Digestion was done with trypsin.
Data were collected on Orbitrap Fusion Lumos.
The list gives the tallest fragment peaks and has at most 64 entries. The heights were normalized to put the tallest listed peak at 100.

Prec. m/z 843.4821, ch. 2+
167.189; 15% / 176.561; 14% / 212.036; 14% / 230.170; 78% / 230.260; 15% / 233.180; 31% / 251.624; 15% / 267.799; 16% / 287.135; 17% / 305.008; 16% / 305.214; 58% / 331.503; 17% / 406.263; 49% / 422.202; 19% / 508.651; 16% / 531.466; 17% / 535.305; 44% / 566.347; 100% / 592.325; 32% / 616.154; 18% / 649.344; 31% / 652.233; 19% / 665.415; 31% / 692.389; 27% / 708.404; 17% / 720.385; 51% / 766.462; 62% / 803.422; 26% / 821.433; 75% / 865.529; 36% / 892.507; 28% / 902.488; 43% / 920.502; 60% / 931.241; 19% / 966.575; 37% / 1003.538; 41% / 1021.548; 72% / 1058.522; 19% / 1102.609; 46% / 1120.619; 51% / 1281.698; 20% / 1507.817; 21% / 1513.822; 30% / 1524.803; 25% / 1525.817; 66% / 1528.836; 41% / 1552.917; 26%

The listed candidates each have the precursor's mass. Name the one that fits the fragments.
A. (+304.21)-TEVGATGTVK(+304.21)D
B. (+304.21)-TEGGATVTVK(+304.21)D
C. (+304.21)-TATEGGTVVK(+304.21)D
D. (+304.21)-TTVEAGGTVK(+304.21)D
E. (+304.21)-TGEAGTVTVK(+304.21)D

(+304.21)-TEGGATVTVK(+304.21)D, candidate B. Counting the matched b and y ions gives 9 for A, 15 for B, 8 for C, 8 for D and 13 for E.

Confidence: 0.99
Peak identities:
- GGAT internal, 287.135
- tag ion, 305.214
- b1, 406.263
- b2, 535.305
- y2, 566.347
- b3, 592.325
- b4, 649.344
- y3, 665.415
- a5, 692.389
- b5, 720.385
- y4, 766.462
- b6-H2O, 803.422
- b6, 821.433
- y5, 865.529
- a7, 892.507
- b7-H2O, 902.488
- b7, 920.502
- y6, 966.575
- b8-H2O, 1003.538
- b8, 1021.548
- b9-H2O, 1102.609
- b9, 1120.619
- b10, 1552.917